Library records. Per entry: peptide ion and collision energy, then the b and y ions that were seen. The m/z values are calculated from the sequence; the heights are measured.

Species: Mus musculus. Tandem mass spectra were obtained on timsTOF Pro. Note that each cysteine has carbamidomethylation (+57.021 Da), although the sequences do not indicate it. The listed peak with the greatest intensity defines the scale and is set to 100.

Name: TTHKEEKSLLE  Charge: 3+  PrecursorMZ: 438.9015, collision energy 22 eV
340.162/23 <b3>
424.224/23 <y7^2>
427.722/25 <b7^2>
468.257/33 <b4>
471.238/31 <b8^2>
488.271/43 <y8^2>
527.780/74 <b9^2>
556.801/100 <y9^2>
584.322/78 <b10^2>
589.356/37 <y5>
597.299/13 <b5>
607.325/54 <y10^2>
718.398/22 <y6>
726.342/32 <b6>
847.441/15 <y7>
854.437/29 <b7>
941.469/21 <b8>
975.536/16 <y8>
1054.553/4 <b9>

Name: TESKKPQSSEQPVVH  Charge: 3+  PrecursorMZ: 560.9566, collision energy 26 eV
451.266/36 <y4>
487.251/69 <b9^2>
551.772/10 <b10^2>
574.320/22 <b5>
615.802/56 <b11^2>
664.328/60 <b12^2>
708.367/33 <y6>
713.862/54 <b13^2>
725.886/83 <y13^2>
763.396/25 <b14^2>
790.407/100 <y14^2>
882.432/59 <y8>
1010.490/53 <y9>

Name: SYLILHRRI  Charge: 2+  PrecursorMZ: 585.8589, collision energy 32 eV
364.187/85 <b3>
477.271/65 <b4>
581.363/84 <y4>
694.447/100 <y5>
727.414/65 <b6>
807.531/23 <y6>
883.515/36 <b7>

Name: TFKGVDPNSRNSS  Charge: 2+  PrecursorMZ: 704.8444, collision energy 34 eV
377.218/25 <b3>
434.240/25 <b4>
463.226/30 <y4>
533.308/32 <b5>
648.335/100 <b6>
664.301/24 <y6>
761.354/92 <y7>
876.381/39 <y8>
1032.470/6 <y10>

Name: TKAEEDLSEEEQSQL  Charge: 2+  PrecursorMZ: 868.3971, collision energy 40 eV
347.193/74 <y3>
475.251/96 <y4>
559.272/100 <b5>
674.299/76 <b6>
787.383/91 <b7>
862.379/57 <y7>
874.415/88 <b8>
1062.495/54 <y9>

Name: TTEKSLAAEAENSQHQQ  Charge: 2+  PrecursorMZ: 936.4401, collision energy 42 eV
412.194/74 <y3>
660.356/61 <b6>
731.393/27 <b7>
741.327/100 <y6>
802.430/82 <b8>
870.370/54 <y7>
941.407/29 <y8>
1070.450/28 <y9>

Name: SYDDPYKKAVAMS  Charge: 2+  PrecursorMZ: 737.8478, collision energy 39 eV
308.127/88 <y3>
366.130/60 <b3>
481.157/83 <b4>
578.209/56 <b5>
606.328/91 <y6>
734.423/100 <y7>
741.273/12 <b6>
869.368/47 <b7>
897.486/64 <y8>
994.539/58 <y9>
997.463/31 <b8>

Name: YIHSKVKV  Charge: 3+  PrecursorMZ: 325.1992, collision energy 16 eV
345.250/48 <y3>
349.221/68 <y6^2>
405.763/100 <y7^2>
414.214/57 <b3>
473.345/38 <y4>
560.377/38 <y5>
697.436/41 <y6>

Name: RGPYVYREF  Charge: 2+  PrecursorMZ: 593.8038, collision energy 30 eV
474.246/74 <b4>
573.314/100 <b5>
614.293/89 <y4>
713.362/19 <y5>
736.378/47 <b6>
876.425/55 <y6>
892.479/22 <b7>
973.478/18 <y7>
1030.499/34 <y8>

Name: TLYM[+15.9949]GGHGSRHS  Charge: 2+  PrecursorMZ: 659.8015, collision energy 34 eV
378.202/46 <b3>
543.263/66 <y5>
680.322/100 <y6>
737.344/89 <y7>
776.340/25 <b7>
794.365/53 <y8>
941.401/36 <y9>
1104.464/20 <y10>

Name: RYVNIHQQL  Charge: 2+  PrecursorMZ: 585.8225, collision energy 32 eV
388.219/32 <y3>
419.240/18 <b3>
525.278/29 <y4>
533.283/33 <b4>
638.362/26 <y5>
646.367/85 <b5>
752.405/14 <y6>
783.426/100 <b6>
851.473/18 <y7>
911.485/45 <b7>
1014.537/4 <y8>
1039.543/7 <b8>

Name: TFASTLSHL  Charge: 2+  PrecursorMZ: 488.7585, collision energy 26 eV
320.160/11 <b3>
356.193/39 <y3>
407.193/5 <b4>
469.277/12 <y4>
508.240/17 <b5>
570.325/14 <y5>
621.324/13 <b6>
657.357/18 <y6>
728.394/100 <y7>
875.462/17 <y8>